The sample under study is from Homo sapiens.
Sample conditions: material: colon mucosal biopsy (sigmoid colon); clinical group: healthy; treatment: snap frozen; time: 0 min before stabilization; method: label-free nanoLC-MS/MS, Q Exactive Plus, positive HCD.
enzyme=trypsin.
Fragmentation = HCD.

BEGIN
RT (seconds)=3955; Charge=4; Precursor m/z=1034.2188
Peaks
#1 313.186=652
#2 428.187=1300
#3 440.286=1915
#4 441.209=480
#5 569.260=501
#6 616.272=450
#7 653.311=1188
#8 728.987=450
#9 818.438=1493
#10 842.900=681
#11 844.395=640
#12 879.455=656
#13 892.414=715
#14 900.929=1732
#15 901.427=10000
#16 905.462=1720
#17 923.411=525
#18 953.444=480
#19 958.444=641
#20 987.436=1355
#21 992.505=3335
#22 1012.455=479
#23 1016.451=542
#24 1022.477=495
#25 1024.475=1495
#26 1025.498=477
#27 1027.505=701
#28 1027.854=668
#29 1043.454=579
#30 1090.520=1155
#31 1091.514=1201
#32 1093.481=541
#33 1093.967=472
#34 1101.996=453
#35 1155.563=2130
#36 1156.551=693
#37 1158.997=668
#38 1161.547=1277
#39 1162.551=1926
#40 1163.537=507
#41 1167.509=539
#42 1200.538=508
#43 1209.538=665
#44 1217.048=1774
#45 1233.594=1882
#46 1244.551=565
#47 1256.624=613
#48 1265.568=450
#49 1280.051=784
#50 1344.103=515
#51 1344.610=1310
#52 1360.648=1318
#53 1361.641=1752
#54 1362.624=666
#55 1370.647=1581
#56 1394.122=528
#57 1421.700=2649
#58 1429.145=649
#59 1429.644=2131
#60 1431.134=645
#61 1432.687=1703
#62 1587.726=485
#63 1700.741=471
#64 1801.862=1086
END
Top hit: QKPATETSMNTASHSLC[Carbamidomethyl]EQTMVNSENTYSSGSSFPVPK selected as M+1 [0.85]
Theoretical neutral mass: 4131.8460 Da
Matched intensity: 28%
Protein: Desmoglein-2 (DSG2, Q14126)
Organism: Homo sapiens
Order not shown by the fragments: Q1-A12, S13-L16, C17-E18, N23-E25, G31-F34, P35-K38
What each peak is:
| m/z | ion |
|---|---|
| 440.29 | y4 |
| 818.44 | y8 |
| 842.90 | b16++ |
| 905.46 | y9 |
| 958.44 | y26+++ |
| 987.44 | b18++ |
| 992.51 | y10 |
| 1016.45 | y19++ |
| 1093.48 | b20-NH3++ |
| 1102.00 | b20++ |
| 1155.56 | y11 |
| 1159.00 | b21-NH3++ |
| 1167.51 | b21++ |
| 1217.05 | b22++ |
| 1256.62 | y12 |
| 1265.57 | b23-NH3++ |
| 1370.65 | y13 |